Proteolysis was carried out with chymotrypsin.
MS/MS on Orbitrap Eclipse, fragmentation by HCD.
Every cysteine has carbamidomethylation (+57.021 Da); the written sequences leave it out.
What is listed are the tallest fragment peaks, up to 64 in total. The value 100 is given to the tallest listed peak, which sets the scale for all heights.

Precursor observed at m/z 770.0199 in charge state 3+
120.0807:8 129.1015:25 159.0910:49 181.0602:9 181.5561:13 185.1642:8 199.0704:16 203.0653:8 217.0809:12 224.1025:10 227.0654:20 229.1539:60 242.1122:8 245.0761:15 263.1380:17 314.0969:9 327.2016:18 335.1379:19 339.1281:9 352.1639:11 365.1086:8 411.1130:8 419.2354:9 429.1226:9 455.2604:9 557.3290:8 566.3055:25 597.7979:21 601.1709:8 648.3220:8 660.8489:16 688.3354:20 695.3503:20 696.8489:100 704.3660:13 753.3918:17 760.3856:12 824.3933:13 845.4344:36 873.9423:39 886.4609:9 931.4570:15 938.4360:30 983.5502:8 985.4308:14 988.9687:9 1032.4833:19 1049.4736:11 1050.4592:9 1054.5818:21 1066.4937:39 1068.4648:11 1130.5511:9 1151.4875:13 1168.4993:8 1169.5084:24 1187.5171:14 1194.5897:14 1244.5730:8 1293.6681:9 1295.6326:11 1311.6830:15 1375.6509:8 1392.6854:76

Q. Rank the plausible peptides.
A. EDSDDGPSLPTKQNEEFRPF (0.99)

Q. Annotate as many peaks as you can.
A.
* 263.1380 = y2
* 419.2354 = y3
* 566.3055 = y4
* 695.3503 = y5
* 824.3933 = y6
* 938.4360 = y7
* 1066.4937 = y8
* 1194.5897 = y9
* 597.7979 = y9 2+
* 1295.6326 = y10
* 648.3220 = y10 2+
* 1392.6854 = y11
* 696.8489 = y11 2+
* 753.3918 = y12 2+
* 845.4344 = y14 2+
* 873.9423 = y15 2+
* 931.4570 = y16 2+
* 988.9687 = y17 2+
* 1032.4833 = y18 2+
* 245.0761 = b2
* 1049.4736 = y8-NH3
* 1375.6509 = y11-NH3
* 688.3354 = y11-NH3 2+
* 227.0654 = b2-H2O
* 314.0969 = b3-H2O
* 429.1226 = b4-H2O
* 601.1709 = b6-H2O
* 217.0809 = a2
* 203.0653 = internal DS
* 224.1025 = internal GPS-H2O
* 242.1122 = internal GPS
* 327.2016 = internal PTK
* 455.2604 = internal PTKQ
* 120.0807 = immonium F